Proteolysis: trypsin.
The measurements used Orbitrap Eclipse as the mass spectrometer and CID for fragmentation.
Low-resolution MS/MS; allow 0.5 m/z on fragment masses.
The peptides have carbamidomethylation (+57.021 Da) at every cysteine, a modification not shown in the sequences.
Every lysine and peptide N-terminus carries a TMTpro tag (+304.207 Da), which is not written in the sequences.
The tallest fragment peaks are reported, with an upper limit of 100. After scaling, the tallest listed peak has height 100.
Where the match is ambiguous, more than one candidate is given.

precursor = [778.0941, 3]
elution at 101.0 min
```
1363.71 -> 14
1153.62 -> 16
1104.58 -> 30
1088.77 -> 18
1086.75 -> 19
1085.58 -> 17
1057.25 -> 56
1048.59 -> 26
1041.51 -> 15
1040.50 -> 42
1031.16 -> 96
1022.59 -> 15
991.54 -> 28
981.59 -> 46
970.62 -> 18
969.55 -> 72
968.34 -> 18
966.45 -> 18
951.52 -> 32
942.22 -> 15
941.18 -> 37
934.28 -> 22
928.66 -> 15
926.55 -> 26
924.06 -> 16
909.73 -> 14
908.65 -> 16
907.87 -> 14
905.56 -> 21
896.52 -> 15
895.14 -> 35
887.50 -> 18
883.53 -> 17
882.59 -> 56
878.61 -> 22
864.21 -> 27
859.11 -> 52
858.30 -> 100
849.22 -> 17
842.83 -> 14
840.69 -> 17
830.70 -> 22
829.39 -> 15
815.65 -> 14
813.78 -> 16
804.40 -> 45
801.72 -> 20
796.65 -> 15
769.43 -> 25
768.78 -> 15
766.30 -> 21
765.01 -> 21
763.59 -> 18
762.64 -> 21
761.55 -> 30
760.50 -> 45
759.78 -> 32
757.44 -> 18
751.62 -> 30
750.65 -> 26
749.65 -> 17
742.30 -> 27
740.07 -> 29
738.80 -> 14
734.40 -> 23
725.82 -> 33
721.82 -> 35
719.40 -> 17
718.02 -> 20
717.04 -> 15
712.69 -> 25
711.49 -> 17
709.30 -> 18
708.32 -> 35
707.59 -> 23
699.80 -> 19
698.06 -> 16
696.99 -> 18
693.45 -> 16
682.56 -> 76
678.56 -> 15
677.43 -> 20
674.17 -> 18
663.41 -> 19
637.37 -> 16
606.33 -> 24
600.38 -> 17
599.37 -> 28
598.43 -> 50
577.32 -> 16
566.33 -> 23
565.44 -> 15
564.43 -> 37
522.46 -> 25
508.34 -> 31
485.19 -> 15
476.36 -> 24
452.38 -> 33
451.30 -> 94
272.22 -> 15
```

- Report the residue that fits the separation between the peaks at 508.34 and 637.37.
  The spacing comes out at 129.03. That corresponds to glutamate (E), residue mass 129.04.

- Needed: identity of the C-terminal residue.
  It is arginine (R).

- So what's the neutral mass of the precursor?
  Result 2331.260 Da; calc: (m/z − 1.00728) × 3.

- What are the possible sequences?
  {"VSDYISPLLNFAAEHVPR": "99%"}

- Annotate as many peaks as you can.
  272.22: y2, 508.34: y4, 637.37: y5, 708.32: y6, 926.55: y8, 1040.50: y9, 1153.62: y10, 577.32: y10++, 1363.71: y12, 682.56: y12++, 725.82: y13++, 864.21: y15++, 606.33: b3, 769.43: b4, 882.59: b5, 969.55: b6, 981.59: b15++, 1031.16: b16++, 951.52: b6-H2O, 1048.59: b7-H2O, 709.30: y6 13C, 883.53: b5 13C, 970.62: b6 13C, 1041.51: y9 13C

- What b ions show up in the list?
  b3, b4, b5, b6, b15 and b16.